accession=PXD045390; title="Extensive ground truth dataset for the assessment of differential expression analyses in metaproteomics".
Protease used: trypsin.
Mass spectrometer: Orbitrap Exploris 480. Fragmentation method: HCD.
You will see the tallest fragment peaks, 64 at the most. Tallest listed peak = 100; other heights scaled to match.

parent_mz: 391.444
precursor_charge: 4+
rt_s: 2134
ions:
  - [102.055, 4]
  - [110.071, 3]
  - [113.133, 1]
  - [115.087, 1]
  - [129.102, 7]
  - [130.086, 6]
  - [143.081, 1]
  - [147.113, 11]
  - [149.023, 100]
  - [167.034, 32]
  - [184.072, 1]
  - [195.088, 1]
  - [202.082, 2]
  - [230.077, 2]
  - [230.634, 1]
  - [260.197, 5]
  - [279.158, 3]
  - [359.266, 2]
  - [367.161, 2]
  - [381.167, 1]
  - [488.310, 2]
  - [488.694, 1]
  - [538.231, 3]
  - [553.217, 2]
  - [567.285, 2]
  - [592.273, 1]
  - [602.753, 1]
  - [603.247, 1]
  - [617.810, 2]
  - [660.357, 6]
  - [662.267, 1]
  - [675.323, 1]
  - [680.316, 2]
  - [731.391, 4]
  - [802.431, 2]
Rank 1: VNDTHGHAAGDEVLK
Posterior probability: 99%
PTMs: none; Elemental formula: C65H103N21O24; Monoisotopic mass: 1561.7485 Da; Explained intensity: 29%; Residues the ladder does not order: V1-N2, H5-H7, G10-D11
Peak annotations: y1 = 147.113, y2 = 260.197, y3 = 359.266, y4 = 488.310, y6 = 660.357, y7 = 731.391, y8 = 802.431, y11 2+ = 567.285, y12 2+ = 617.810, y13 2+ = 675.323, b7 2+ = 381.167, b11 2+ = 538.231, b12 2+ = 602.753, y1-H2O = 129.102, y1-NH3 = 130.086, imm E = 102.055, imm H = 110.071